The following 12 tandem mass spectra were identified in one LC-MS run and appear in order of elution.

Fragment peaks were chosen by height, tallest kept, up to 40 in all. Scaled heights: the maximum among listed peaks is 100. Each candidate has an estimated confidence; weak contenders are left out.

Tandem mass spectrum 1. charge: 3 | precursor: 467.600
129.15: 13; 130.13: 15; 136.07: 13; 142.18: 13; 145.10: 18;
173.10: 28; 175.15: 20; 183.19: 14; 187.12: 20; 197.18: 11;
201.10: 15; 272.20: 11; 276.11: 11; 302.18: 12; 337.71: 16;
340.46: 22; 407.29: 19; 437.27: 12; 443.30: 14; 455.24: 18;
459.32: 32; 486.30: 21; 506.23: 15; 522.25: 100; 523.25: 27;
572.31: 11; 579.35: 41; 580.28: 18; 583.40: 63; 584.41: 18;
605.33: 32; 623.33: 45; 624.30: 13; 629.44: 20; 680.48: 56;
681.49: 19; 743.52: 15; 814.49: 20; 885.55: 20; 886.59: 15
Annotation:
| m/z | ion |
|---|---|
| 459.32 | y4 |
| 572.31 | y5 |
| 629.44 | y6 |
| 743.52 | y7 |
| 814.49 | y8 |
| 272.20 | y8³⁺ |
| 885.55 | y9 |
| 443.30 | y9²⁺ |
| 129.15 | y1-H2O |
| 130.13 | y1-NH3 |
| 197.18 | b2-H2O |
| 187.12 | a2 |
Matches:
* LTTAEAANGIGVRK, very likely
Calculated monoisotopic mass: 1399.7783 Da
Protein match: Uncharacterized protein MSMEG_6518/MSMEI_6344 (MSMEG_6518, A0R6E3)
Species: Mycolicibacterium smegmatis
Stretches of unproven order: L1-E5, G11-K14

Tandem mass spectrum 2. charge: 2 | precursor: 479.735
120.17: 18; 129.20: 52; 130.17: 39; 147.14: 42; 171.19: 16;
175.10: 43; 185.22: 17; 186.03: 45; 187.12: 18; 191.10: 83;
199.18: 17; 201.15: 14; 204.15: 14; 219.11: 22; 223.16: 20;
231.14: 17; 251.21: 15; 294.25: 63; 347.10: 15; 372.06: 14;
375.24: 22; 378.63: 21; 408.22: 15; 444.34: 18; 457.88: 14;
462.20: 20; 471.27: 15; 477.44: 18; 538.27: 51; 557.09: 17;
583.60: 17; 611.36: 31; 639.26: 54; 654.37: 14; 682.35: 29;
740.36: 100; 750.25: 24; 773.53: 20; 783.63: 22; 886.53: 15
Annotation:
| m/z | ion |
|---|---|
| 175.10 | y1 |
| 375.24 | y3 |
| 538.27 | y4 |
| 639.26 | y5 |
| 740.36 | y6 |
| 444.34 | y7²⁺ |
| 219.11 | b2 |
| 201.15 | b2-H2O |
| 191.10 | a2 |
| 120.17 | Imm-F |
Matches:
* AFTTYAER, near certain
Calculated monoisotopic mass: 957.4556 Da
Stretches of unproven order: A6-E7

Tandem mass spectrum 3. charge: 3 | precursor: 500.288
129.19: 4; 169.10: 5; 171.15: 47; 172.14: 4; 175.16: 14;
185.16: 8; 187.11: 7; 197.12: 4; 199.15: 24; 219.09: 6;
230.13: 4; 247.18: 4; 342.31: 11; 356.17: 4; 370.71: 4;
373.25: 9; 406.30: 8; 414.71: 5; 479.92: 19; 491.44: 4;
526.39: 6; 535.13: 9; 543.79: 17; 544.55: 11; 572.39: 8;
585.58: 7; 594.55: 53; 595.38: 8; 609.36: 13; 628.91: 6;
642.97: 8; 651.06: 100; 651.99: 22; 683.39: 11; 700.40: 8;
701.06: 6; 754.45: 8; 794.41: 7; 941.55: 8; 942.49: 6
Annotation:
| m/z | ion |
|---|---|
| 175.16 | y1 |
| 373.25 | y3 |
| 187.11 | y3²⁺ |
| 754.45 | y6 |
| 406.30 | y7²⁺ |
| 479.92 | y8²⁺ |
| 543.79 | y9²⁺ |
| 594.55 | y10²⁺ |
| 651.06 | y11²⁺ |
| 700.40 | y12²⁺ |
| 199.15 | b2 |
| 356.17 | y3-NH3 |
| 609.36 | y5-NH3 |
| 794.41 | y7-NH3 |
| 941.55 | y8-NH3 |
| 171.15 | a2 |
| 535.13 | y9-H2O²⁺ or y9-NH3²⁺ |
| 942.49 | y8-NH3+i |
Matches:
* VVLTQFGQPRPTR, near certain
Calculated monoisotopic mass: 1497.8416 Da
Protein match: Aminotransferase class-III (MSMEG_5211, A0R2R8)
Species: Mycolicibacterium smegmatis
Stretches of unproven order: Q8-R10, P11-T12

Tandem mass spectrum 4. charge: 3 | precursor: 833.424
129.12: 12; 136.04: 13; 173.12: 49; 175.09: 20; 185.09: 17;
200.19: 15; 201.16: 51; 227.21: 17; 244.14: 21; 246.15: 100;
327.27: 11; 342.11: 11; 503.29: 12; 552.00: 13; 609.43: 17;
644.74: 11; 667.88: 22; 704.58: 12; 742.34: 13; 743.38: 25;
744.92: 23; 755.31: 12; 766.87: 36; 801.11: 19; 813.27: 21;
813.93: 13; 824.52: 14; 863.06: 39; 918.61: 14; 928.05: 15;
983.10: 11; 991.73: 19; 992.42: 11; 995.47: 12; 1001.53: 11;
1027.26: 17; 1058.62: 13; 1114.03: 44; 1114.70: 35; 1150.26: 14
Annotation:
| m/z | ion |
|---|---|
| 175.09 | y1 |
| 246.15 | y2 |
| 644.74 | y11²⁺ |
| 744.92 | y13²⁺ |
| 813.27 | y14²⁺ |
| 863.06 | y15²⁺ |
| 667.88 | y17³⁺ |
| 1114.03 | y19²⁺ |
| 743.38 | y19³⁺ |
| 766.87 | y20³⁺ |
| 201.16 | b2 |
| 918.61 | y16-H2O²⁺ |
| 173.12 | a2 |
| 244.14 | a3 |
| 136.04 | Imm-Y |
Matches:
* TVAPEFEVHSLHGYFLRPGDAR, very likely
Calculated monoisotopic mass: 2497.2502 Da
Protein match: Acyl-CoA thioesterase 2 (tesB, A0QWG9)
Species: Mycolicibacterium smegmatis
Stretches of unproven order: T1-V2, P4-E5, F6-E7, S10-L11, H12-D20

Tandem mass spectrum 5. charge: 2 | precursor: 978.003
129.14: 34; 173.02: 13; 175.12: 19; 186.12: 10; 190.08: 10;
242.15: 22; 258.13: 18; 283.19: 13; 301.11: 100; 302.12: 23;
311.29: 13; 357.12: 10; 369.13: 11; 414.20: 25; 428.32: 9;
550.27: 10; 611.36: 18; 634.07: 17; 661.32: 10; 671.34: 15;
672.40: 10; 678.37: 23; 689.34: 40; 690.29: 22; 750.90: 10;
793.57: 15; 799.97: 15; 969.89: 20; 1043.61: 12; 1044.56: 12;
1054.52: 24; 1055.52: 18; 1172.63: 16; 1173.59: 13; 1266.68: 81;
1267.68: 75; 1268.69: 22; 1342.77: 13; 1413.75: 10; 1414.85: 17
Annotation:
| m/z | ion |
|---|---|
| 175.12 | y1 |
| 611.36 | y5 |
| 1054.52 | y10 |
| 1266.68 | y12 |
| 634.07 | y12²⁺ |
| 1413.75 | y13 |
| 173.02 | b2 |
| 301.11 | b3 |
| 414.20 | b4 |
| 689.34 | b6 |
| 283.19 | b3-H2O |
| 671.34 | b6-H2O |
| 661.32 | a6 |
| 690.29 | b6+i |
| 1055.52 | y10+i |
| 1267.68 | y12+i |
Matches:
* DGQIKFPDGSSIVAHVER, very likely
Calculated monoisotopic mass: 1953.9908 Da
Protein match: Long-chain-fatty-acid--AMP ligase FadD32 (fadD32, A0R618)
Species: Mycolicibacterium smegmatis
Stretches of unproven order: D1-G2, P7-D8, G9-V13, A14-E17

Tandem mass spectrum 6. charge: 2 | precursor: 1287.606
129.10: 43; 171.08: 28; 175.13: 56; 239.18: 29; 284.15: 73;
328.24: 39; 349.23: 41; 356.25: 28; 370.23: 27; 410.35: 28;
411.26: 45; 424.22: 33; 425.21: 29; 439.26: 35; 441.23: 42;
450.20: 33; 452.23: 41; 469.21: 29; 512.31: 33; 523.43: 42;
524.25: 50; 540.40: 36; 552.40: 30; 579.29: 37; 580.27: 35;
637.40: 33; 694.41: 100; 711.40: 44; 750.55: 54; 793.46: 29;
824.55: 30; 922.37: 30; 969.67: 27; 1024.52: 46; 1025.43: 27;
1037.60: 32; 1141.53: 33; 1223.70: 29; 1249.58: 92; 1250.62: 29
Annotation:
| m/z | ion |
|---|---|
| 349.23 | y3 |
| 450.20 | y4 |
| 579.29 | y5 |
| 694.41 | y6 |
| 793.46 | y7 |
| 922.37 | y8 |
| 1037.60 | y9 |
| 1249.58 | y11 |
| 171.08 | b2 |
| 284.15 | b3 |
| 469.21 | b5 |
| 540.40 | b6 |
| 711.40 | b9 |
| 824.55 | b10 |
| 129.10 | y1-H2O |
| 452.23 | b5-NH3 |
| 637.40 | b8-NH3 |
| 1250.62 | y11+i |
Matches:
* VALANAGGGIVAESDPDDEVDETTTK, near certain
Calculated monoisotopic mass: 2573.1981 Da
Stretches of unproven order: V1-A2, A4-N5, V11-D15, P16-D17, T24-K26

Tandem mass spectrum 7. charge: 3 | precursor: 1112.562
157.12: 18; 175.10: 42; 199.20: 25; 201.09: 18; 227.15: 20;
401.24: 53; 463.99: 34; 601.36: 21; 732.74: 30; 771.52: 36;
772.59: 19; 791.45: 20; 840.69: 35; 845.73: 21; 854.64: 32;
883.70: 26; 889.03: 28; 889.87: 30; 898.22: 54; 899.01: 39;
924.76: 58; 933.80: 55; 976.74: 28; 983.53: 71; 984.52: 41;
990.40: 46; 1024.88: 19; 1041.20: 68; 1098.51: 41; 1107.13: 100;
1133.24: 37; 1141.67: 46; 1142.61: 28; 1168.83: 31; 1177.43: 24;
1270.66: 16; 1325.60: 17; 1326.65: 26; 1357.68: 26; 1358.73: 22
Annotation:
| m/z | ion |
|---|---|
| 175.10 | y1 |
| 401.24 | y3 |
| 201.09 | y3²⁺ |
| 601.36 | y5 |
| 771.52 | y7 |
| 983.53 | y9 |
| 1270.66 | y12 |
| 1357.68 | y13 |
| 883.70 | y17²⁺ |
| 227.15 | b2 |
| 854.64 | b16²⁺ |
| 898.22 | b17²⁺ |
| 933.80 | b18²⁺ |
| 990.40 | b19²⁺ |
| 1098.51 | b21²⁺ |
| 732.74 | b21³⁺ |
| 1177.43 | b23²⁺ |
| 157.12 | y1-H2O |
| 845.73 | b16-H2O²⁺ |
| 889.03 | b17-H2O²⁺ |
| 199.20 | a2 |
| 1141.67 | y11 or b22²⁺ |
| 772.59 | y7+i |
| 984.52 | y9+i |
| 1358.73 | y13+i |
Matches:
* LLAESESDRLATIGNHSALSESAPDAVSIPER, very likely
Calculated monoisotopic mass: 3334.6641 Da
Stretches of unproven order: A3-N15, S22-A23, P24-D25, A26-V27, S28-I29, P30-E31

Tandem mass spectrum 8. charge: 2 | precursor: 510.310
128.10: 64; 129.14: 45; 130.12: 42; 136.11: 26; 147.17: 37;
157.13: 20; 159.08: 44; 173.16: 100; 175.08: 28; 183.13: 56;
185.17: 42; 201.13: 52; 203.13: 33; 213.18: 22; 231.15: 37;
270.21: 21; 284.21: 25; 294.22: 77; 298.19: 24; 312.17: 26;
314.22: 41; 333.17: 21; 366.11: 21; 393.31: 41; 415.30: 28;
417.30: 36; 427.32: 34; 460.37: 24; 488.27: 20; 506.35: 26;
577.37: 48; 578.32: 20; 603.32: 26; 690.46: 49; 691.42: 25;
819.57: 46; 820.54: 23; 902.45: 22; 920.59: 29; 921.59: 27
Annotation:
| m/z | ion |
|---|---|
| 147.17 | y1 |
| 294.22 | y2 |
| 393.31 | y3 |
| 506.35 | y4 |
| 577.37 | y5 |
| 690.46 | y6 |
| 819.57 | y7 |
| 920.59 | y8 |
| 201.13 | b2 |
| 183.13 | b2-H2O |
| 312.17 | b3-H2O |
| 173.16 | a2 |
| 415.30 | a4 |
| 578.32 | y5+i |
| 691.42 | y6+i |
| 820.54 | y7+i |
Matches:
* VTEIALVFK, near certain
Calculated monoisotopic mass: 1018.6063 Da
Protein match: Glucose-6-phosphate 1-dehydrogenase (zwf, I7G198)
Species: Mycolicibacterium smegmatis
Stretches of unproven order: none

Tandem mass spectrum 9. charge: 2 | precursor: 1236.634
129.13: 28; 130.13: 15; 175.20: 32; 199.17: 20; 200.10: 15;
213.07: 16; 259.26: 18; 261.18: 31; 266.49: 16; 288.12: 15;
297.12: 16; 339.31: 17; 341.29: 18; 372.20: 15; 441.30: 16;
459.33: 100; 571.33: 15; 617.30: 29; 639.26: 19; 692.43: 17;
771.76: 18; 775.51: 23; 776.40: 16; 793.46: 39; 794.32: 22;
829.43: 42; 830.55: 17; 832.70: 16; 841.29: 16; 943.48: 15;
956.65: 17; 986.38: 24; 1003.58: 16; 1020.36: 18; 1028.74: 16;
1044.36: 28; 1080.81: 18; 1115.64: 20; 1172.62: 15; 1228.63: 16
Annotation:
| m/z | ion |
|---|---|
| 261.18 | y3 |
| 459.33 | y5 |
| 617.30 | y7 |
| 829.43 | y9 |
| 943.48 | y10 |
| 1115.64 | y12 |
| 1228.63 | y13 |
| 1172.62 | y23²⁺ |
| 692.43 | b6 |
| 793.46 | b7 |
| 1003.58 | b9 |
| 129.13 | y1-H2O |
| 441.30 | y5-H2O |
| 213.07 | b2-NH3 |
| 775.51 | b7-H2O |
| 259.26 | a3 |
| 794.32 | b7+i |
| 830.55 | y9+i |
Matches:
* KTGEEFTPLQLLATNPDGTPTGGK, near certain
Calculated monoisotopic mass: 2471.2544 Da
Protein match: Multifunctional 2-oxoglutarate metabolism enzyme (kgd, A0R2B1)
Species: Mycolicibacterium smegmatis
Stretches of unproven order: T2-F6, P8-L9, Q10-L11, A13-T14, P16-D17, G18-T19, P20-T21, G22-K24

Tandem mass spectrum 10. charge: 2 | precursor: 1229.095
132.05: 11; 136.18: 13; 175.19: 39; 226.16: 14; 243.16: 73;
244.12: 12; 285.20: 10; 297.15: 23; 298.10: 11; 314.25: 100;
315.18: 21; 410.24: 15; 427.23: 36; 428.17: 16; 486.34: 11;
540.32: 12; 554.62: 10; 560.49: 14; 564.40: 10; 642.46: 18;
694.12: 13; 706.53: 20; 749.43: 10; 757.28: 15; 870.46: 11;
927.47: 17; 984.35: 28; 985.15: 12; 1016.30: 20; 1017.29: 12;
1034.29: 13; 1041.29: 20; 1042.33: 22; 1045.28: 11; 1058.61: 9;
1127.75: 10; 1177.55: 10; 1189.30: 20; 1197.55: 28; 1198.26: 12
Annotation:
| m/z | ion |
|---|---|
| 175.19 | y1 |
| 706.53 | y6 |
| 1177.55 | y10 |
| 1016.30 | y18²⁺ |
| 243.16 | b2 |
| 314.25 | b3 |
| 427.23 | b4 |
| 540.32 | b5 |
| 226.16 | b2-NH3 |
| 297.15 | b3-NH3 |
| 410.24 | b4-NH3 |
Matches:
* NQAILGNIGHFDNEIDM(+15.99)AALER, very likely
Calculated monoisotopic mass: 2456.1754 Da
Protein match: Adenosylhomocysteinase (ahcY, A4ZHR8)
Species: Mycolicibacterium smegmatis
Stretches of unproven order: N1-Q2, G6-D12, N13-D16, M17-E21

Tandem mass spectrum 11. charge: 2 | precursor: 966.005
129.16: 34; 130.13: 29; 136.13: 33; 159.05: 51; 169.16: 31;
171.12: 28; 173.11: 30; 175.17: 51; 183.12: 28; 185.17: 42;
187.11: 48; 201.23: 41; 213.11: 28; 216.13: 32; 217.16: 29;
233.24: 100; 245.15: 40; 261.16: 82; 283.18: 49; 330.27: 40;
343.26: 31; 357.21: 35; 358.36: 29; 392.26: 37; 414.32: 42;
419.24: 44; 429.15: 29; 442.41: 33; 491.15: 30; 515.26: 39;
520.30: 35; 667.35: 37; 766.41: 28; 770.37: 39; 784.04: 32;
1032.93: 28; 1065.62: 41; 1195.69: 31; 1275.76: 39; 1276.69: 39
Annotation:
| m/z | ion |
|---|---|
| 175.17 | y1 |
| 770.37 | y8 |
| 1275.76 | y13 |
| 185.17 | b2 |
| 357.21 | b4 |
| 515.26 | a5 |
| 159.05 | Imm-W |
Matches:
* LADGWLGSFLTPVEAGAAR, very likely
Calculated monoisotopic mass: 1929.9949 Da
Stretches of unproven order: L1-A2, D3-G4, W5-L6, G7-T11, P12-A18

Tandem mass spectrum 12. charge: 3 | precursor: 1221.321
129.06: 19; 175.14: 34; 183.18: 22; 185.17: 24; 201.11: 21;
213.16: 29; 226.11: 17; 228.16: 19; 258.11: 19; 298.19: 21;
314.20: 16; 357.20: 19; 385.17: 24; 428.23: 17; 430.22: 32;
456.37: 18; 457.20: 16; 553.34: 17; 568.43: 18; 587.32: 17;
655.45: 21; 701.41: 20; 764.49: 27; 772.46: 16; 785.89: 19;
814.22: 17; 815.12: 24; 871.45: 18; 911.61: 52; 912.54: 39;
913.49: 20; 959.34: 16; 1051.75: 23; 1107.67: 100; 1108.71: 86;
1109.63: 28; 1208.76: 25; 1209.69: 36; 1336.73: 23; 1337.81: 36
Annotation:
| m/z | ion |
|---|---|
| 175.14 | y1 |
| 701.41 | y6 |
| 911.61 | y8 |
| 1107.67 | y10 |
| 1208.76 | y11 |
| 1336.73 | y13 |
| 772.46 | b8 |
| 764.49 | b16²⁺ |
| 814.22 | b17²⁺ |
| 385.17 | b4-H2O |
| 456.37 | y8²⁺ or b5-H2O |
| 1108.71 | y10+i |
Matches:
* ESSVAQAVDLVDKGGAVMIVGVAEGATPVPLGLIQDR, very likely
Calculated monoisotopic mass: 3660.9397 Da
Protein match: Oxidoreductase, zinc-binding dehydrogenase family protein (MSMEG_3603, A0QYB8)
Species: Mycolicibacterium smegmatis
Stretches of unproven order: E1-V8, D9-A16, M18-E24, G25-A26, P28-V29, P30-L31, G32-D36

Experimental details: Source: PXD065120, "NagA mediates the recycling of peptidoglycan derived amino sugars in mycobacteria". The analysed material came from Mycolicibacterium smegmatis. Experimental condition: material: whole cells; medium: Middlebrook 7H9; time: mid-exponential phase (OD600 0.8); genotype: wild type. Protease used: trypsin. Instrument: Orbitrap Fusion. Fragment masses are of low resolution, good to about 0.5 m/z.